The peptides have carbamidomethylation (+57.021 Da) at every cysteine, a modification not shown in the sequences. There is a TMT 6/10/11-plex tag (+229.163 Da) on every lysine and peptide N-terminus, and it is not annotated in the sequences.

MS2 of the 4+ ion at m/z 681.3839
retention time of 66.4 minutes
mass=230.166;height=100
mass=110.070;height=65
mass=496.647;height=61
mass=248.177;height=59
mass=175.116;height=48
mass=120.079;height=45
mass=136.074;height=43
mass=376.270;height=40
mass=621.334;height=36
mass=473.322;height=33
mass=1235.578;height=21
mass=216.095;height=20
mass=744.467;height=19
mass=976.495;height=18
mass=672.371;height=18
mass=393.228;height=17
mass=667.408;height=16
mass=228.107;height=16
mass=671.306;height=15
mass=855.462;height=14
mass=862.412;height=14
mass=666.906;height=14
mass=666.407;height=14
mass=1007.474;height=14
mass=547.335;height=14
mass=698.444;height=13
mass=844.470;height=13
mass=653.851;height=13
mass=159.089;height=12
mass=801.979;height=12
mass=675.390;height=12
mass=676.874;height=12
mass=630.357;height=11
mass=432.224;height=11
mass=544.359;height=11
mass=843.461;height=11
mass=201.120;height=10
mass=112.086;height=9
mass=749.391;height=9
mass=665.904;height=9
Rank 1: YIDQEELN[Deamidated]KTKPIWTR, 0.90; or YIDQEELNKTKPIWTR picked at isotope +1, 0.10
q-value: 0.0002; Stretches of unproven order: I2-D3, K9-K11, P12-T15
Labelled peaks, taking the likeliest candidate:
R-NH3 immonium	112.086
Y immonium	136.074
W immonium	159.089
y1	175.116
whole tag	230.166
b1	393.228
y8^3	496.647
b3	621.334
y5	672.371
precursor-H2O^4	676.874
y8^2	744.467
b4	749.391
y9^2	801.979
b6	1007.474
b8	1235.578

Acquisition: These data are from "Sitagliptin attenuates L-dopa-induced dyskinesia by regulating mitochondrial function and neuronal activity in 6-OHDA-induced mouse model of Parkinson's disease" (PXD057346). Sampled organism(s): Mus musculus. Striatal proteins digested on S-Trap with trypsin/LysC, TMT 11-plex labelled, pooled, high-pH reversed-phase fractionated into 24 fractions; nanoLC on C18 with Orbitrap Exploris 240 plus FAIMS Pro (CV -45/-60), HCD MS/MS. Recorded for this sample: run type: fraction series; material: striatum; mixed conditions: vehicle + L-dopa and sitagliptin + L-dopa; fraction: fraction 07. Proteolysis was carried out with trypsin. Note that the data were acquired on Orbitrap Exploris 240 with HCD fragmentation.